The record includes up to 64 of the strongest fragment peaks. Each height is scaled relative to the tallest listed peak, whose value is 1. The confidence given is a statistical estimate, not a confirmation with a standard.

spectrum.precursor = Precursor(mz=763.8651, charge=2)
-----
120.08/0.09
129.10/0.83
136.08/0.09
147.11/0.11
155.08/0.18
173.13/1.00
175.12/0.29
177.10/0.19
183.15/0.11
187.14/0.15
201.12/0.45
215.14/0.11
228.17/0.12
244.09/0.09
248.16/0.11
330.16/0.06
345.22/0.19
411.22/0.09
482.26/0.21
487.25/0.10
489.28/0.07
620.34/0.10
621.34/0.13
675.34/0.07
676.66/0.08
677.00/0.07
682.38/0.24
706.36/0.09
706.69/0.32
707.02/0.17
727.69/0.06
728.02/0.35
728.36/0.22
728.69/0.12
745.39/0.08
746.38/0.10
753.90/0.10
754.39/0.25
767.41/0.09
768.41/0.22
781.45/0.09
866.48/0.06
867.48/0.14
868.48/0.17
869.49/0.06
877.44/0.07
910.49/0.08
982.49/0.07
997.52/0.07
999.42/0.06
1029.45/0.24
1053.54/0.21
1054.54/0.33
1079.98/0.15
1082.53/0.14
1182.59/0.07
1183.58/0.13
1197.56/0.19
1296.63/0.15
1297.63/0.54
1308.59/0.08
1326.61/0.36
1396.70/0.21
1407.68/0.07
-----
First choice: TVEDGDEVTVAYTK
Confidence in the match: 99%
Alternatives: none found
Mods: none; Calculated mass: 1525.7148 Da; Share of listed intensity explained: 37%; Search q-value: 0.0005; Measured neutral mass: 1525.716 Da; Termini: one end was not made by the enzyme; Order not fixed by the main ion series: T1-V2, G5-D6, T9-V10
Interpreted peaks:
-----
120.08/0.09 "unassigned"
129.10/0.83 "y1-H2O"
136.08/0.09 "Imm-Y"
147.11/0.11 "y1"
155.08/0.18 "unassigned"
173.13/1.00 "a2"
175.12/0.29 "unassigned"
177.10/0.19 "unassigned"
183.15/0.11 "unassigned"
187.14/0.15 "unassigned"
201.12/0.45 "b2"
215.14/0.11 "unassigned"
228.17/0.12 "unassigned"
244.09/0.09 "unassigned"
248.16/0.11 "y2"
330.16/0.06 "b3"
345.22/0.19 "unassigned"
411.22/0.09 "y3"
482.26/0.21 "y4"
487.25/0.10 "unassigned"
489.28/0.07 "unassigned"
620.34/0.10 "unassigned"
621.34/0.13 "unassigned"
675.34/0.07 "unassigned"
676.66/0.08 "unassigned"
677.00/0.07 "unassigned"
682.38/0.24 "y6"
706.36/0.09 "unassigned"
706.69/0.32 "unassigned"
707.02/0.17 "unassigned"
727.69/0.06 "unassigned"
728.02/0.35 "unassigned"
728.36/0.22 "unassigned"
728.69/0.12 "unassigned"
745.39/0.08 "unassigned"
746.38/0.10 "unassigned"
753.90/0.10 "unassigned"
754.39/0.25 "unassigned"
767.41/0.09 "unassigned"
768.41/0.22 "unassigned"
781.45/0.09 "y7"
866.48/0.06 "unassigned"
867.48/0.14 "unassigned"
868.48/0.17 "unassigned"
869.49/0.06 "unassigned"
877.44/0.07 "unassigned"
910.49/0.08 "y8"
982.49/0.07 "unassigned"
997.52/0.07 "unassigned"
999.42/0.06 "unassigned"
1029.45/0.24 "unassigned"
1053.54/0.21 "unassigned"
1054.54/0.33 "unassigned"
1079.98/0.15 "unassigned"
1082.53/0.14 "y10"
1182.59/0.07 "unassigned"
1183.58/0.13 "unassigned"
1197.56/0.19 "y11"
1296.63/0.15 "unassigned"
1297.63/0.54 "unassigned"
1308.59/0.08 "y12-H2O"
1326.61/0.36 "y12"
1396.70/0.21 "unassigned"
1407.68/0.07 "y13-H2O"
-----

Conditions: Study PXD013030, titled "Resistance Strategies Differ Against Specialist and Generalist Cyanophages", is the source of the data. Experimental condition: organism: Synechococcus; treatment: cyanophage infection. The proteins were cleaved with trypsin. Run on Q Exactive, fragmented with HCD.